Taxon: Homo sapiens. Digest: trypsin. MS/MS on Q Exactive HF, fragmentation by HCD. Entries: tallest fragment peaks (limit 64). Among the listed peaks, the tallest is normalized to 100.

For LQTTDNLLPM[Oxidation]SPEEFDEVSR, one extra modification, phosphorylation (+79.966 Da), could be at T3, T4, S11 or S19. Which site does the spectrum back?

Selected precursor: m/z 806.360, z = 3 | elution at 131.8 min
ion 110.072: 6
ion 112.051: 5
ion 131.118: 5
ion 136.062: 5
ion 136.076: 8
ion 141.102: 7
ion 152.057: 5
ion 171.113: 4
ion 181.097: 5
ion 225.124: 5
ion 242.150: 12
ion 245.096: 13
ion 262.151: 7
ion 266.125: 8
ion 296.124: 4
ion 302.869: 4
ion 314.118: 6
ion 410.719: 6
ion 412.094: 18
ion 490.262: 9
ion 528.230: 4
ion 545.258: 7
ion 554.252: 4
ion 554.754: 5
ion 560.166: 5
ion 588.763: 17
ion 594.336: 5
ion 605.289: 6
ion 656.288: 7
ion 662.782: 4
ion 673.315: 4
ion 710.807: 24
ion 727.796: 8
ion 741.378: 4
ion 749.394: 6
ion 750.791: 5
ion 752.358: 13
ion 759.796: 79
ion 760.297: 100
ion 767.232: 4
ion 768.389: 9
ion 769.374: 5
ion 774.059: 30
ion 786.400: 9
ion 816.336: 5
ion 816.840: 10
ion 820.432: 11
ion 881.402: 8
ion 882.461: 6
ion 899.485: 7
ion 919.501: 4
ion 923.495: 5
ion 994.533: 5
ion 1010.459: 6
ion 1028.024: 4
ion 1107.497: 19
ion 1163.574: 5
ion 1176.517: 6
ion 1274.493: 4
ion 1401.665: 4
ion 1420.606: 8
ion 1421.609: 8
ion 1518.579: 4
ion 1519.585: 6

Modification site S11, peptide LQTTDNLLPM[Oxidation]S[Phospho]PEEFDEVSR. There is a fit between y12++ at 759.796, b7+ at 786.400 and b8+ at 899.485 and S11, and none between y12++ at 759.796, b7+ at 786.400 and b8+ at 899.485 and T4. The ions y12++ at 759.796, b7+ at 786.400 and b8+ at 899.485 fit S11 and not T3. The modification must be on S11, not on S19, to fit y4+ at 490.262, y6+ at 752.358 and y9+ at 1107.497.

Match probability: 0.99
What each peak is: [(225.124, "b2-NH3+"), (242.150, "b2+"), (245.096, "int(PM[Oxidation])"), (262.151, "y2+"), (412.094, "int(PM[Oxidation]S[Phospho])"), (490.262, "y4+"), (554.252, "y9++"), (554.754, "y9++ isotope"), (588.763, "y10-H3PO4++"), (605.289, "y5+"), (656.288, "b6-NH3+"), (673.315, "b6+"), (710.807, "y12-H3PO4++"), (727.796, "y12-CH4SO++"), (750.791, "y12-H2O++"), (752.358, "y6+"), (759.796, "y12++"), (760.297, "y12++ isotope"), (767.232, "int(PM[Oxidation]S[Phospho]PEE)"), (768.389, "b7-H2O+"), (769.374, "b7-NH3+"), (786.400, "b7+"), (816.336, "y13++"), (881.402, "y7+"), (882.461, "b8-NH3+"), (899.485, "b8+"), (1107.497, "y9+"), (1176.517, "y10-H3PO4+"), (1274.493, "y10+"), (1420.606, "y12-H3PO4+"), (1421.609, "y12-H3PO4+ isotope"), (1518.579, "y12+"), (1519.585, "y12+ isotope")]